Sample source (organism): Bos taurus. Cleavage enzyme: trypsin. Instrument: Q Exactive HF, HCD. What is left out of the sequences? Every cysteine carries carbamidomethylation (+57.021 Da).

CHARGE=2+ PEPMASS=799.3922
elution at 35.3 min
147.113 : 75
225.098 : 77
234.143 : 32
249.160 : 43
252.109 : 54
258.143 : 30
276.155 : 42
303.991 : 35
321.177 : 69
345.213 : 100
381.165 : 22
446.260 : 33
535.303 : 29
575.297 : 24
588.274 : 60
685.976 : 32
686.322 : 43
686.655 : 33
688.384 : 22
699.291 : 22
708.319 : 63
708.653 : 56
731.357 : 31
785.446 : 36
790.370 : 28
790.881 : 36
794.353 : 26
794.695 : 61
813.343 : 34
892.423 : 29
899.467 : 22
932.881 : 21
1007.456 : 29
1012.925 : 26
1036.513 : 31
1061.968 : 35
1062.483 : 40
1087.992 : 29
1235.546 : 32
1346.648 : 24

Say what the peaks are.
y1 +K	147.11
y3 +PT	345.21
y4 +T	446.26
y6 +EL	688.38
y7 +P	785.45
y8 +N	899.47
y11 +FYH	1346.65
b2 +HN	252.11
b5 +FYH	699.29
b6 +N	813.34
b3-H2O	381.17
b10-H2O	1235.55
parent-NH3²⁺	790.88

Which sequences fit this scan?
HNFYHNPELTPTK
P(correct): 0.99

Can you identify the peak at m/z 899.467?
Identity of m/z 899.467: y8 - the last 8 residues (NPELTPTK), charge 1+.

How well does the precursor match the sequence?
Calculated m/z: 799.3915; error: +0.8 ppm.

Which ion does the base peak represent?
It is y3 at m/z 345.213: the last 3 residues (PTK), charge 1+.